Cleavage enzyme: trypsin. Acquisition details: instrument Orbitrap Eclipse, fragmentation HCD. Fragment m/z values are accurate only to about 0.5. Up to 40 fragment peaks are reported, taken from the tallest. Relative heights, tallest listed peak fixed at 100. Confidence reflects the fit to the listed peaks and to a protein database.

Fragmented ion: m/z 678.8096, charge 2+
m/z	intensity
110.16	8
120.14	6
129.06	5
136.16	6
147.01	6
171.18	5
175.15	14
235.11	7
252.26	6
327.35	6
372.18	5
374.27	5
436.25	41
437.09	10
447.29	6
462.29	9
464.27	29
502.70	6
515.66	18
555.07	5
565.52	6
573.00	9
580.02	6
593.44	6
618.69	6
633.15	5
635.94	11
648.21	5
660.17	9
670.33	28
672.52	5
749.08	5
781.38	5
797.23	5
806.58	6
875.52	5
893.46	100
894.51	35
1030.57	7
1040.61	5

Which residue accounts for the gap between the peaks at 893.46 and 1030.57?
The residue mass of histidine (H) is 137.06, which matches the gap of 137.11.

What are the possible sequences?
PDNHPYC[Carbamidomethyl]VGAAR
Estimated confidence: secure

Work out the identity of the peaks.
immonium H = 110.16 | immonium Y = 136.16 | y1 = 175.15 | y4 = 374.27 | a4 = 436.25 | b4 = 464.27 | y9(2+) = 515.66 | y10(2+) = 573.00 | y8-H2O = 875.52 | y8 = 893.46 | y8 isotope = 894.51 | y9 = 1030.57 | b9 = 1040.61

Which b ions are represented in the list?
b4 and b9.

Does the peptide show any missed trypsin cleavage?
It has none.

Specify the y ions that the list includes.
y1, y4, y8, y9 and y10.

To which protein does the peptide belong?
2-hydroxyacyl-CoA lyase 1 (HACL1, Q9UJ83), residues 255 to 266.